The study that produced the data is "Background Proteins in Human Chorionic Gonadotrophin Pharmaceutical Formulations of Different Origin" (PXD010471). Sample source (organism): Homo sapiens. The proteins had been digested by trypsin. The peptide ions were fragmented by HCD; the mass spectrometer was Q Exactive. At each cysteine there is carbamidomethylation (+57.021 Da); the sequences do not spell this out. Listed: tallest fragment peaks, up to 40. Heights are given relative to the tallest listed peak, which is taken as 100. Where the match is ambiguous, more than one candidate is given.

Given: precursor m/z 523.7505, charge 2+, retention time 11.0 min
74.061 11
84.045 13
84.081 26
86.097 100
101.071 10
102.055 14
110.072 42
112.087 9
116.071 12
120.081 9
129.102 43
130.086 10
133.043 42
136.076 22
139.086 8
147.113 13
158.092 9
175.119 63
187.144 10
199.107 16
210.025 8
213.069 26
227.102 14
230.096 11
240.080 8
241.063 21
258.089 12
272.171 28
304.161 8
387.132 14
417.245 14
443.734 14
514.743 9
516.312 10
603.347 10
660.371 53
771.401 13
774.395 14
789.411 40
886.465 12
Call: CPEGSVLER
Certainty: almost certain
Mods: only the fixed ones
Chemical formula: C42H71N13O16S
Theoretical neutral mass: 1045.4862 Da
Error: +0.2 ppm
Intensity explained: 62%
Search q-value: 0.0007
Taxon: Homo sapiens
Observed mass: 1045.486 Da
Peptide ends: one end was not made by the enzyme
Ions assigned:
m/z 84.05: imm. E-H2O
m/z 86.10: imm. L/I
m/z 102.06: imm. E
m/z 112.09: imm. R-NH3
m/z 133.04: a1
m/z 158.09: y1-NH3
m/z 175.12: y1
m/z 199.11: PE-CO internal
m/z 227.10: PE internal
m/z 230.10: a2
m/z 240.08: b2-H2O
m/z 258.09: b2
m/z 304.16: y2
m/z 387.13: b3
m/z 417.25: y3
m/z 443.73: y8^2
m/z 514.74: prec-H2O^2
m/z 516.31: y4
m/z 603.35: y5
m/z 660.37: y6
m/z 771.40: y7-H2O
m/z 789.41: y7
m/z 886.47: y8